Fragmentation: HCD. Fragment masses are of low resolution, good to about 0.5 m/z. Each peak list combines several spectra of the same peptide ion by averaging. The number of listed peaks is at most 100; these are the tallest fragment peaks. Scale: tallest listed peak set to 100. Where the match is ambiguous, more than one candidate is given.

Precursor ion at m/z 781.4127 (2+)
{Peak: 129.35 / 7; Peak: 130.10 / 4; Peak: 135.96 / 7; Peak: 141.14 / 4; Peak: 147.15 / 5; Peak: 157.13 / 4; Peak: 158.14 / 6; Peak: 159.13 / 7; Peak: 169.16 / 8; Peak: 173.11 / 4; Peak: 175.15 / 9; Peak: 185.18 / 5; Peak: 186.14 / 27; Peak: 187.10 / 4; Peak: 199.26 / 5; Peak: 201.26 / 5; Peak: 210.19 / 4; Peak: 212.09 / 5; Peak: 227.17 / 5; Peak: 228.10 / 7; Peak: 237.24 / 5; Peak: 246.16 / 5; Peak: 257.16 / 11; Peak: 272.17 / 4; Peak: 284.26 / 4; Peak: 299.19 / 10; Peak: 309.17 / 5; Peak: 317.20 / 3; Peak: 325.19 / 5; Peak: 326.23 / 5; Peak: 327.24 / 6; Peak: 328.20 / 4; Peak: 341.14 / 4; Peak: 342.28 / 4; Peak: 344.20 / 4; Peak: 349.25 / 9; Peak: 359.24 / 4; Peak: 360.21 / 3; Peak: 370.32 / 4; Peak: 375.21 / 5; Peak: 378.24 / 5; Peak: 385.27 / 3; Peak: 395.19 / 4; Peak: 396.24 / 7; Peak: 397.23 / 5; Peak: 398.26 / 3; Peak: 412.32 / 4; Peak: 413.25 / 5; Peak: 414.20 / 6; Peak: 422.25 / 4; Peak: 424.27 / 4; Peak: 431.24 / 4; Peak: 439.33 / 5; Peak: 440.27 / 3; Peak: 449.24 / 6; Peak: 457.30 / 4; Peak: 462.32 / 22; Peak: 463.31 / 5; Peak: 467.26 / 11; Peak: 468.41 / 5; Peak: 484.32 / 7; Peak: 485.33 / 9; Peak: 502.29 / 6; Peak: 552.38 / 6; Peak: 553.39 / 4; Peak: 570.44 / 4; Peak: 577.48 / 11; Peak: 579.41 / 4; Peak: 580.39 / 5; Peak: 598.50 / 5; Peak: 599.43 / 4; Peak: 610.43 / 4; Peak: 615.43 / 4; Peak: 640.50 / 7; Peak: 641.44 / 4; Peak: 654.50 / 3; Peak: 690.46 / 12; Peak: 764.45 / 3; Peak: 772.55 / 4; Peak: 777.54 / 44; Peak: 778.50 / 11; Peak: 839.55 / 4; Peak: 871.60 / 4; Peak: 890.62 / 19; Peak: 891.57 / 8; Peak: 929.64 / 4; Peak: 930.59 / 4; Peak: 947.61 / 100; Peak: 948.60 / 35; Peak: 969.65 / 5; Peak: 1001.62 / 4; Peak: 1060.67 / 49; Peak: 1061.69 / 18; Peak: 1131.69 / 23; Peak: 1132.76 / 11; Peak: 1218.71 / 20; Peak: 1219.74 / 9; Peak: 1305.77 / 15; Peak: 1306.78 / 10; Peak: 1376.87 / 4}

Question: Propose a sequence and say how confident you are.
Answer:
1) ANASSALGLSLDLSSR - near certain, 99%

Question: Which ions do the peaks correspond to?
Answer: y9 at 947.61, y10 at 1060.67, y7 at 777.54, y9 isotope at 948.60, b2 at 186.14, y11 at 1131.69, y4 at 462.32, y12 at 1218.71, y8 at 890.62, y10 isotope at 1061.69, y13 at 1305.77, y6 at 690.46, y5 at 577.48, y7 isotope at 778.50, b3 at 257.16, y11 isotope at 1132.76, y13 isotope at 1306.78, y1 at 175.15, y12 isotope at 1219.74, y3 at 349.25, b6-NH3 at 485.33, b2-NH3 at 169.16, y8 isotope at 891.57, b6-H2O at 484.32, b4-NH3 at 327.24, b5-NH3 at 414.20, b6 at 502.29, b5-H2O at 413.25, y4 isotope at 463.31, y14 at 1376.87, y1-H2O at 157.13, y9-H2O at 929.64, b7 at 615.43, b4 at 344.20, b5 at 431.24